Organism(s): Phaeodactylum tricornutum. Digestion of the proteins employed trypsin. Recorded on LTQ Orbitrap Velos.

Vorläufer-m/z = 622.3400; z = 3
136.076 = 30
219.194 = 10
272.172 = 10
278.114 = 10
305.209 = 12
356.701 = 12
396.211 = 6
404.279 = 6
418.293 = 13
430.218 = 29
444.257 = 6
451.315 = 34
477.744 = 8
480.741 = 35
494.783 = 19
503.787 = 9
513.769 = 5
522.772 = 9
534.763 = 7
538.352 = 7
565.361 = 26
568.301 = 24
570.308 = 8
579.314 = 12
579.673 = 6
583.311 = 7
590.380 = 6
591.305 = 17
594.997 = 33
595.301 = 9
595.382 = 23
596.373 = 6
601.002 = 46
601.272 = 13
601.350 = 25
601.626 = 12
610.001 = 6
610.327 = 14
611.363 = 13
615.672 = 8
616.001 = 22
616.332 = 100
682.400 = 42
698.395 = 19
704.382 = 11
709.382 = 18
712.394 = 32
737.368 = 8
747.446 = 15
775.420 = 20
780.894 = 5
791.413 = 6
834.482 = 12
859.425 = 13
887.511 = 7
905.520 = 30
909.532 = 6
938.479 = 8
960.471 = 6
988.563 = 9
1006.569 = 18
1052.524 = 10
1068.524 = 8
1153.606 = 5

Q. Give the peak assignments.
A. y1 451.32, y2 565.36, y3 712.39, y3(2+) 356.70, y4 859.43, y4(2+) 430.22, y5 960.47, y5(2+) 480.74, b1 418.29, b4 747.45, b5 834.48, b6 905.52, b7 1006.57, b8 1153.61, b6-H2O 887.51, b7-H2O 988.56, precursor-CH4SO(3+) 601.00, precursor-H2O(3+) 616.33, intact tag 305.21

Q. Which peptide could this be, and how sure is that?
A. (itraq8)-ITLDSATM(ox)M(ox)NK(itraq8)
Est. probability: 99%
Other candidates: nothing close

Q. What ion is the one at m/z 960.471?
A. m/z 960.471 is labelled y5, which refers to the last 5 residues (TMMNK), charge 1+.

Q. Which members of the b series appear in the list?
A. b1, b4, b5, b6, b7 and b8.